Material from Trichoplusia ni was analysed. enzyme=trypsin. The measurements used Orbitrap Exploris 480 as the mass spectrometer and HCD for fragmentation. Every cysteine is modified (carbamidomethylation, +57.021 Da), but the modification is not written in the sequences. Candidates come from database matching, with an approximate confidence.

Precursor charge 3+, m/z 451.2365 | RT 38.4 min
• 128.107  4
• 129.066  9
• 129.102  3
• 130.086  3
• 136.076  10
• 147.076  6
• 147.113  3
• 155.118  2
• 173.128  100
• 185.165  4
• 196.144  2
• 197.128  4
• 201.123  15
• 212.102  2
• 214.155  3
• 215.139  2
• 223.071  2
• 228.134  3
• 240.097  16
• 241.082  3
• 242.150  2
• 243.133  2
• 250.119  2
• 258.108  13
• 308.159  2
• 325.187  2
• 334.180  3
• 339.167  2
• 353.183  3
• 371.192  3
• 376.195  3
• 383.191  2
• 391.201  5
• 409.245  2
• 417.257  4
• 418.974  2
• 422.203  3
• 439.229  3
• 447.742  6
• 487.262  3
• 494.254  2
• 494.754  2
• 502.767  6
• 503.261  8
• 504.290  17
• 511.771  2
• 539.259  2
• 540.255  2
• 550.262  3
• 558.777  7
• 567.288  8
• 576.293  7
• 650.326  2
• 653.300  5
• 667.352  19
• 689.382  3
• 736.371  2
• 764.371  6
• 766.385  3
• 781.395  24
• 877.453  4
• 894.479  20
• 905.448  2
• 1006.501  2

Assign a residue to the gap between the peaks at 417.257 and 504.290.
Delta = 87.033; match: serine (S) (residue mass 87.032).

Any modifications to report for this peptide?
None to report.

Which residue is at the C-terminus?
Lysine, written K.

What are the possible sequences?
SLEQLNYSNRK
Reliability: very strong

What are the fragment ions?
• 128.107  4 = none
• 129.066  9 = none
• 129.102  3 = y1-H2O
• 130.086  3 = y1-NH3
• 136.076  10 = Imm-Y
• 147.076  6 = none
• 147.113  3 = y1
• 155.118  2 = none
• 173.128  100 = a2
• 185.165  4 = none
• 196.144  2 = none
• 197.128  4 = none
• 201.123  15 = b2
• 212.102  2 = none
• 214.155  3 = internal-QL-CO
• 215.139  2 = internal-LE-CO
• 223.071  2 = none
• 228.134  3 = internal-LN
• 240.097  16 = internal-EQ-H2O
• 241.082  3 = none
• 242.150  2 = internal-QL
• 243.133  2 = internal-LE
• 250.119  2 = none
• 258.108  13 = internal-EQ
• 308.159  2 = none
• 325.187  2 = none
• 334.180  3 = y5++
• 339.167  2 = none
• 353.183  3 = internal-LEQ-H2O
• 371.192  3 = internal-LEQ
• 376.195  3 = none
• 383.191  2 = none
• 391.201  5 = y6++
• 409.245  2 = none
• 417.257  4 = y3
• 418.974  2 = none
• 422.203  3 = none
• 439.229  3 = y7-NH3++
• 447.742  6 = y7++
• 487.262  3 = y4-NH3
• 494.254  2 = none
• 494.754  2 = none
• 502.767  6 = y8-H2O++
• 503.261  8 = y8-NH3++
• 504.290  17 = y4
• 511.771  2 = y8++
• 539.259  2 = none
• 540.255  2 = none
• 550.262  3 = none
• 558.777  7 = none
• 567.288  8 = y9-H2O++
• 576.293  7 = y9++
• 650.326  2 = y5-NH3
• 653.300  5 = none
• 667.352  19 = y5
• 689.382  3 = none
• 736.371  2 = none
• 764.371  6 = y6-NH3
• 766.385  3 = none
• 781.395  24 = y6
• 877.453  4 = y7-NH3
• 894.479  20 = y7
• 905.448  2 = none
• 1006.501  2 = none

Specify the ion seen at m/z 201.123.
Ion: b2. m/z: 201.123. Corresponds to the first 2 residues (SL), charge 1+.

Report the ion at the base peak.
It is a2 at m/z 173.128: the first 2 residues (SL), charge 1+, minus CO.

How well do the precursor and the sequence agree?
Calculated m/z 451.2370 implies an error of -1.1 ppm.

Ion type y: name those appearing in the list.
y1, y3, y4, y5, y6, y7, y8 and y9.